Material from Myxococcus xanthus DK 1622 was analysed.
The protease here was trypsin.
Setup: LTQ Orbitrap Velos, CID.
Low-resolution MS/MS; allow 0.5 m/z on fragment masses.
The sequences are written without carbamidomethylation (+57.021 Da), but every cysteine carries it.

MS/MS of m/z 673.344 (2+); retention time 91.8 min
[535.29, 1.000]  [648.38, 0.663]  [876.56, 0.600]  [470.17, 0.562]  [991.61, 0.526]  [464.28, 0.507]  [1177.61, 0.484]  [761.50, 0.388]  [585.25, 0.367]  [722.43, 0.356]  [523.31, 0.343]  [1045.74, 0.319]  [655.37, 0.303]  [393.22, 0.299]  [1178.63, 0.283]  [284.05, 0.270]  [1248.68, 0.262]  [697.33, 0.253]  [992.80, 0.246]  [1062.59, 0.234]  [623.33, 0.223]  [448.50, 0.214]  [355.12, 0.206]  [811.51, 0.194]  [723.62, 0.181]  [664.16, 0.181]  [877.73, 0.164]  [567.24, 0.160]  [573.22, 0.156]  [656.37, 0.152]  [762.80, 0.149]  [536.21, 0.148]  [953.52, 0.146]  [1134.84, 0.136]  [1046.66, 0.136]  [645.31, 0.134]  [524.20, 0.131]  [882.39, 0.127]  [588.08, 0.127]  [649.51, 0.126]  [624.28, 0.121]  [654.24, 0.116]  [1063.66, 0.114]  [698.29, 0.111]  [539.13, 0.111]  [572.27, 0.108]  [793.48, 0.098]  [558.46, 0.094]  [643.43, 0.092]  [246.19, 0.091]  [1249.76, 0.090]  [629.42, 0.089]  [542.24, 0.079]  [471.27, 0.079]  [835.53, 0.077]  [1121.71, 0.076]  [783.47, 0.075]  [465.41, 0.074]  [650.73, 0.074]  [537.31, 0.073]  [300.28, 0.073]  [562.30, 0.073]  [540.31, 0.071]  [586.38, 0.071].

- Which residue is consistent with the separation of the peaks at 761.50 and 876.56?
  Difference 115.06, in line with aspartate (D) (residue mass 115.03).

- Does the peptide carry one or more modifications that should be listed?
  No modifications to list.

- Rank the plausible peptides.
  1) PADADDLLAAFAR	confident

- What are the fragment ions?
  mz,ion
246.19,y2
284.05,b3
355.12,b4
393.22,y3
464.28,y4
465.41,y4 M+1
470.17,b5
471.27,b5 M+1
535.29,y5
536.21,y5 M+1
567.24,b6-18
585.25,b6
586.38,b6 M+1
648.38,y6
649.51,y6 M+1
761.50,y7
783.47,a8
793.48,b8-18
811.51,b8
876.56,y8
877.73,y8 M+1
882.39,b9
953.52,b10
991.61,y9
992.80,y9 M+1
1062.59,y10
1063.66,y10 M+1
1177.61,y11
1178.63,y11 M+1
1248.68,y12
1249.76,y12 M+1

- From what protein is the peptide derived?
  DNA-binding response regulator, Fis family (MXAN_6980, Q1CWX9), residues 113 to 125.

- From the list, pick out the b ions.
  b3, b4, b5, b6, b8, b9 and b10.

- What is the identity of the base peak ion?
  At m/z 535.29: y5, corresponding to the last 5 residues (AAFAR), charge 1+.

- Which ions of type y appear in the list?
  y2, y3, y4, y5, y6, y7, y8, y9, y10, y11 and y12.